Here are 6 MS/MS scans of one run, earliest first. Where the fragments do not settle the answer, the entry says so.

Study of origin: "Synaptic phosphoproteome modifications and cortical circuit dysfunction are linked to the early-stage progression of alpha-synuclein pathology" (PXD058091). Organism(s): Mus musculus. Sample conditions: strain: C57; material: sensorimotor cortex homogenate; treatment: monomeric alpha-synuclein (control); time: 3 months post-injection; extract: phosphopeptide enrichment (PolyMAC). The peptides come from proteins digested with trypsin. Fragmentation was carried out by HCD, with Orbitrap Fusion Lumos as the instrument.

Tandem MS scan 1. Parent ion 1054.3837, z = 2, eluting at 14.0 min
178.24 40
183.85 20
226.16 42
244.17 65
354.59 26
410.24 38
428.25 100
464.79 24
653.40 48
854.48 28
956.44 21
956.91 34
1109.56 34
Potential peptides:
* AMGDEDS[+79.9663]DES[+79.9663]GGGSPKPSPK	about even, 50%
* AMGDEDS[+79.9663]DESGGGS[+79.9663]PKPSPK	less likely, 35%
Localization is not certain.
Protein: Disks large-associated protein 4 (Dlgap4, B1AZP2); Residues: 371-390; Protein's organism: Mus musculus; Neutral mass: 2106.753 Da
Fragment annotation under the best match: y2-H2O at 226.16 | y2 at 244.17 | y4-H2O at 410.24 | y4 at 428.25 | y6 at 653.40 | y9 at 854.48 | y12-H3PO4 at 1109.56

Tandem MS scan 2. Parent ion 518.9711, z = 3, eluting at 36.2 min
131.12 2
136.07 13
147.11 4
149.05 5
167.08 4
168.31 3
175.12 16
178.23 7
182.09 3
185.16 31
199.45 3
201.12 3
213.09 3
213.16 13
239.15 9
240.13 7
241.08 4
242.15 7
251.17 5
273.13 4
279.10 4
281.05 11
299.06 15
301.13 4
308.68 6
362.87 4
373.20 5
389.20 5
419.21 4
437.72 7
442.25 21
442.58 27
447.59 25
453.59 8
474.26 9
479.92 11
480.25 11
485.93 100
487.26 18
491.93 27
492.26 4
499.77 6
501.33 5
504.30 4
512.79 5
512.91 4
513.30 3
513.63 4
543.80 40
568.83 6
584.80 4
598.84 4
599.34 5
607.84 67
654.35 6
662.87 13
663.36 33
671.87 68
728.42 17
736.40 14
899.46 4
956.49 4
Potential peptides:
* VLQKLVEEDRIGR	almost certain, 99%
Modified residues: none; Elemental formula: C67H119N21O21; Bond coverage: 10 of 12; Protein: Proline-rich transmembrane protein 2 (Prrt2, E9PUL5); Residues: 224-236; Protein's organism: Mus musculus; Neutral mass: 1553.891 Da
Fragment annotation: y1 at 175.12 | a2 at 185.16 | b2 at 213.16 | internal LQ at 242.15 | y4 2+ at 251.17 | y5 2+ at 308.68 | y6 2+ at 373.20 | y7 2+ at 437.72 | y8 2+ at 487.26 | y4 at 501.33 | y9 2+ at 543.80 | y10-H2O 2+ at 598.84 | y10-H2O 2+ 13C at 599.34 | y10 2+ at 607.84 | y11-H2O 2+ at 662.87 | y11-NH3 2+ at 663.36 | y11 2+ at 671.87 | y12 2+ at 728.42

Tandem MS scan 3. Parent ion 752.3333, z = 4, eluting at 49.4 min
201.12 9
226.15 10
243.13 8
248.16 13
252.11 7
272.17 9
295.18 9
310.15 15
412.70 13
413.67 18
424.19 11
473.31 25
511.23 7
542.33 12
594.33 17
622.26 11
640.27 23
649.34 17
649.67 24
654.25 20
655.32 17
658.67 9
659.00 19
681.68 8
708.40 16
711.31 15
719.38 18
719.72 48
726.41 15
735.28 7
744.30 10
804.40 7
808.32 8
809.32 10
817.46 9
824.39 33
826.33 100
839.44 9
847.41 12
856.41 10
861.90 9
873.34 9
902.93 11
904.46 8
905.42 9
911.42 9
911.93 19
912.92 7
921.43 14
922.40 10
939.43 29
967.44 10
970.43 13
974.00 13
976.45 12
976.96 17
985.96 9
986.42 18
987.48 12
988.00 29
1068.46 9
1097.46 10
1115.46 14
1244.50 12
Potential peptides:
* TAHNSEADLEESFNEHELEPSS[+79.9663]PKTK	highly likely, 95%
Modified residues: phosphorylation on S22; Elemental formula: C123H189N34O52P; Bond coverage: 11 of 25; Protein: PHD finger protein 6 (Phf6, Q9D4J7); Residues: 134-159; Protein's organism: Mus musculus; Neutral mass: 3005.304 Da
Fragment annotation: internal PK at 226.15 | internal LE at 243.13 | y2 at 248.16 | internal HN at 252.11 | b3 at 310.15 | y7 2+ at 412.70 | b8 2+ at 413.67 | b4 at 424.19 | y4 at 473.31 | b5 at 511.23 | y5-H3PO4 at 542.33 | b6-H2O at 622.26 | b6 at 640.27 | b7 at 711.31 | y7-H3PO4 at 726.41 | b8-H2O at 808.32 | y7 at 824.39 | b8 at 826.33 | y15-H3PO4 2+ at 856.41 | y14 2+ at 861.90 | b10 at 1068.46

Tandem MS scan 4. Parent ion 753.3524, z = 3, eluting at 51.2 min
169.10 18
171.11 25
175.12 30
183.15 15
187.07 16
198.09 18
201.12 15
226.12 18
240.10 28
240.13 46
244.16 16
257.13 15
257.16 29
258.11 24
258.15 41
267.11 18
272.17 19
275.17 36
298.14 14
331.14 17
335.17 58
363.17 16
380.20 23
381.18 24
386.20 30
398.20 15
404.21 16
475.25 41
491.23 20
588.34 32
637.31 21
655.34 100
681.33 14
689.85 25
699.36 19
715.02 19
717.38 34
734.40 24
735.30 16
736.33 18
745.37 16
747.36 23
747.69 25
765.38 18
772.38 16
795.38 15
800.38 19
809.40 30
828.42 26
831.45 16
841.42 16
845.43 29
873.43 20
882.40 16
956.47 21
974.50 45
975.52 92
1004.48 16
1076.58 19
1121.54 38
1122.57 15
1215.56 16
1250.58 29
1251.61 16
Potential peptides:
* QS[+79.9663]SLQQQKEFEQELAEQK	about even, 55%
* QSS[+79.9663]LQQQKEFEQELAEQK	about even, 40%
Localization is not certain.
Protein: Nesprin-1 (Syne1, Q6ZWR6); Residues: 6237-6254; Protein's organism: Mus musculus; Neutral mass: 2257.035 Da
Fragment annotation under the best match: b2-H3PO4 at 198.09 | y2-H2O at 257.16 | y2-NH3 at 258.15 | y2 at 275.17 | y3-H2O at 386.20 | b4-H3PO4 at 398.20 | y3 at 404.21 | y4 at 475.25 | y5 at 588.34 | y11-NH3 2+ at 681.33 | y11 2+ at 689.85 | y6-H2O at 699.36 | y6 at 717.38 | y12-NH3 2+ at 745.37 | p-NH3 3+ at 747.69 | y13-NH3 2+ at 809.40 | y7-NH3 at 828.42 | y7 at 845.43 | y14-NH3 2+ at 873.43 | y8-H2O at 956.47 | y8 at 974.50 | y9 at 1121.54 | y10 at 1250.58

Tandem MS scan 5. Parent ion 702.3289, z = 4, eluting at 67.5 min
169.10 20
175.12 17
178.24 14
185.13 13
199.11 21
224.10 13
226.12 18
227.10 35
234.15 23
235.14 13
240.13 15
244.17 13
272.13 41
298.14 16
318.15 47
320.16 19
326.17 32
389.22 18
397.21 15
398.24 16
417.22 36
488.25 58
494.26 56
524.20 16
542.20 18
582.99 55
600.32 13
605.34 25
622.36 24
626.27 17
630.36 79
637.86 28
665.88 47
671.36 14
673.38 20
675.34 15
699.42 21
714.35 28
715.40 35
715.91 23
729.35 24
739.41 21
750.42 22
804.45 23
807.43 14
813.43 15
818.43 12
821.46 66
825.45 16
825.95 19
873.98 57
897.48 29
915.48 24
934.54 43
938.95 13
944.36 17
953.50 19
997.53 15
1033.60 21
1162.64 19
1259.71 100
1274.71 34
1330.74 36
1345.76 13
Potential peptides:
* GDVMSTAC[+57.0215]GT[+79.9663]PGYVAPEVLAQKPYSK	about even, 40%
* GDVMS[+79.9663]TAC[+57.0215]GTPGYVAPEVLAQKPYSK	less likely, 30%
* GDVMST[+79.9663]AC[+57.0215]GTPGYVAPEVLAQKPYSK	less likely, 25%
Localization is not certain.
Protein: Calcium/calmodulin-dependent protein kinase type 1D (Camk1d, Q8BW96); Residues: 175-200; Protein's organism: Mus musculus; Neutral mass: 2805.286 Da
Fragment annotation under the best match: internal AP at 169.10 | internal LA at 185.13 | y3 2+ at 199.11 | internal PE at 227.10 | y2 at 234.15 | b3 at 272.13 | internal APE at 298.14 | internal PGY at 318.15 | internal GYV at 320.16 | internal PEV at 326.17 | internal KPY at 389.22 | y3 at 397.21 | internal PGYV at 417.22 | internal PGYVA at 488.25 | y4 at 494.26 | y16 3+ at 582.99 | y5 at 622.36 | y11 2+ at 630.36 | y12 2+ at 665.88 | y6 at 750.42 | y7 at 821.46 | y15 2+ at 825.45 | y15 2+ 13C at 825.95 | y16 2+ at 873.98 | y8 at 934.54 | y9 at 1033.60 | y10 at 1162.64 | y11 at 1259.71 | y12 at 1330.74

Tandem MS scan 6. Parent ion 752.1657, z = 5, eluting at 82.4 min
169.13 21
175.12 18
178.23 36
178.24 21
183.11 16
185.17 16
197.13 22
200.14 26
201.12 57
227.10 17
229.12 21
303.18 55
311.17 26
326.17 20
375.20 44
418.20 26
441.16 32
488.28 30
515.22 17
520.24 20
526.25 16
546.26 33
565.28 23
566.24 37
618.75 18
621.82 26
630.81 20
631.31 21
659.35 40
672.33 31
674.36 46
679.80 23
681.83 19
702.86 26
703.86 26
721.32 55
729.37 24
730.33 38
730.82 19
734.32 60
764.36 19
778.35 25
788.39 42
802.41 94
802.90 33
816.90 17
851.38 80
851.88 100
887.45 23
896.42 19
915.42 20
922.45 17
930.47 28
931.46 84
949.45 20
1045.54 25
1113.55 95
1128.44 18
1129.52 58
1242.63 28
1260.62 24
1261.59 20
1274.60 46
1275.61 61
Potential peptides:
* DRSSS[+79.9663]APNVHINTIEPVNIDEKFPEVELQDQR	about even, 40%
* DRSS[+79.9663]SAPNVHINTIEPVNIDEKFPEVELQDQR	less likely, 30%
* DRS[+79.9663]SSAPNVHINTIEPVNIDEKFPEVELQDQR	less likely, 25%
Localization is not certain.
Protein: Isoform 1 of Serine/threonine-protein kinase B-raf (Braf, P28028-1); Residues: 344-375; Protein's organism: Mus musculus; Neutral mass: 3755.792 Da
Fragment annotation under the best match: y1 at 175.12 | y2 at 303.18 | internal PNV at 311.17 | internal EPV at 326.17 | y3 at 418.20 | b5-H3PO4 at 515.22 | internal DEKF at 520.24 | y4 at 546.26 | b10 2+ at 566.24 | y10-H2O 2+ at 621.82 | y10 2+ at 630.81 | y10 2+ 13C at 631.31 | y5 at 659.35 | b12 2+ at 679.80 | b13-H2O 2+ at 721.32 | b13 2+ at 730.33 | b14-NH3 2+ at 778.35 | y6 at 788.39 | y13 2+ at 816.90 | b15 2+ at 851.38 | b15 2+ 13C at 851.88 | y7 at 887.45 | b9-H3PO4 at 896.42 | y15 2+ at 930.47 | b17 2+ at 949.45 | y9 at 1113.55 | y10-H2O at 1242.63 | y10 at 1260.62
Looks chimeric with: EVDDLEQWIAER/2 at m/z 751.86, with b2 at 229.12 | y3 at 375.20 | y4 at 488.28 | y5 at 674.36 | y7 at 931.46 | y10 at 1274.60